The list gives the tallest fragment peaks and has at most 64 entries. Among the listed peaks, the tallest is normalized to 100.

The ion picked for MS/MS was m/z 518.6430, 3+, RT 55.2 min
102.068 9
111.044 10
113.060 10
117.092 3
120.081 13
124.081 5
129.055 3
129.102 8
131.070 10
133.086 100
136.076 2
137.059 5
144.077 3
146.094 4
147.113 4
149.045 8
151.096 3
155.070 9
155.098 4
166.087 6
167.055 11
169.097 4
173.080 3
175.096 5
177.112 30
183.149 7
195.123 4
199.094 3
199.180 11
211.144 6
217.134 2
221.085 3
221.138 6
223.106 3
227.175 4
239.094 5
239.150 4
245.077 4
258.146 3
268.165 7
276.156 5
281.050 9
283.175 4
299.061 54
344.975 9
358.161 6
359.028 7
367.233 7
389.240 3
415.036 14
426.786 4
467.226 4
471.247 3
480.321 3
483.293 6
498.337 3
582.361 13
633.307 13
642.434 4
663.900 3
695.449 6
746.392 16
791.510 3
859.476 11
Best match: SKPAVVILIDELEK
Match probability: 0.99
PTMs: none
Error: -0.3 ppm
Intensity explained: 17%
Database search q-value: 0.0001
Observed mass: 1552.907 Da
Explained peaks: 129.102 = y1-H2O; 147.113 = y1; 195.123 = y3^2; 258.146 = y2-H2O; 276.156 = y2; 389.240 = y3; 483.293 = b5; 582.361 = b6; 633.307 = y5; 695.449 = b7; 746.392 = y6; 859.476 = y7

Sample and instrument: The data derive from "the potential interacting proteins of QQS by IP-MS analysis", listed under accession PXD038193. The material is from Arabidopsis thaliana. Recorded for this sample: material: anthers; time: flower stage 12-15; genotype: QQS overexpression (35S:QQS-GFP); extract: anti-GFP immunoprecipitation. Proteins were proteolysed with trypsin. The mass spectrometer used was LTQ, with HCD as the fragmentation method.